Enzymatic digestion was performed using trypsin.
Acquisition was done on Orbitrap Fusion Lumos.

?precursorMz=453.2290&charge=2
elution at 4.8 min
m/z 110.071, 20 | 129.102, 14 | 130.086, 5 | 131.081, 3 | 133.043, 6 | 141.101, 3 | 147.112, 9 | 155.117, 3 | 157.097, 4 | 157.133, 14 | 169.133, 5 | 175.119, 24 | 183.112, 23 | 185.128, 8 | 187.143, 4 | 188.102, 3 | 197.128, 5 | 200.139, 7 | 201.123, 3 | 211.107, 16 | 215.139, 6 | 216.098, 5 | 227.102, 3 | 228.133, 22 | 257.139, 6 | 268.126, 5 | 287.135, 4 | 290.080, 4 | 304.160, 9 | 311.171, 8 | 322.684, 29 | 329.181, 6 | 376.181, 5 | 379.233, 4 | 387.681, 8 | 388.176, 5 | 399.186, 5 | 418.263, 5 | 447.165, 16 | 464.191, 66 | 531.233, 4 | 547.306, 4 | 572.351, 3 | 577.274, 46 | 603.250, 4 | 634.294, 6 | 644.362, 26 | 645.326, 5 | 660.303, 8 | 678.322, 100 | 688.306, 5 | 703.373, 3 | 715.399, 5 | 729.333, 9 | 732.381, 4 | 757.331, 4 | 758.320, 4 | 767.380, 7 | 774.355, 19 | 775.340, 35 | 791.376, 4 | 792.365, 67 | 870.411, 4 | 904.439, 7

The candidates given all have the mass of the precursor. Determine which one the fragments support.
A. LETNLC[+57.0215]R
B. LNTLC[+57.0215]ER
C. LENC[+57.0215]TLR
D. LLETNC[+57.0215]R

Which one? B, LNTLC[+57.0215]ER.

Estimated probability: 0.99
Annotation: y(5)+ at 678.322, y(6)+ at 792.365, y(3)+ at 464.191, y(4)+ at 577.274, y(6)-NH3+ at 775.340, y(1)+ at 175.119, b(2)+ at 228.133, y(6)-H2O+ at 774.355, b(2)-NH3+ at 211.107, y(3)-NH3+ at 447.165, y(2)+ at 304.160, b(3)-H2O+ at 311.171, y(6)-H2O++ at 387.681, a(2)+ at 200.139, Imm-C(cam) at 133.043, b(3)+ at 329.181, internal TL at 215.139, y(6)-NH3++ at 388.176, internal TL-H2O at 197.128, internal NT at 216.098, y(2)-NH3+ at 287.135, internal TL-CO at 187.143, internal C[+57.0215]E at 290.080, internal NT-CO at 188.102